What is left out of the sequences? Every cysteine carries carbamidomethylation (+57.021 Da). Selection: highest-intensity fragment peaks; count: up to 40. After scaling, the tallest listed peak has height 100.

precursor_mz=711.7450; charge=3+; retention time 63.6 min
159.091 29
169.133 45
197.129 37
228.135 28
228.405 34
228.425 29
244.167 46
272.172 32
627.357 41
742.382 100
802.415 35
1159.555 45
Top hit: ELLRPLLKEWLDQNLPR
ID confidence: weak, 60%
Not ruled out: nothing close
Neutral mass: 2132.213 Da
Peaks accounted for:
159.091 29 immonium W
169.133 45 n/a
197.129 37 n/a
228.135 28 NL internal
228.405 34 n/a
228.425 29 n/a
244.167 46 n/a
272.172 32 y2
627.357 41 y5
742.382 100 y6
802.415 35 n/a
1159.555 45 n/a

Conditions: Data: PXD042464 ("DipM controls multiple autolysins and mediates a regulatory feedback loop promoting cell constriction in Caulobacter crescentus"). Sample: Caulobacter vibrioides. Experimental condition: strain: NA1000 derivative; material: cells; extract: anti-FLAG co-immunoprecipitation after formaldehyde crosslinking. For digestion, trypsin was used. Spectra from Q Exactive Plus, fragmentation method HCD.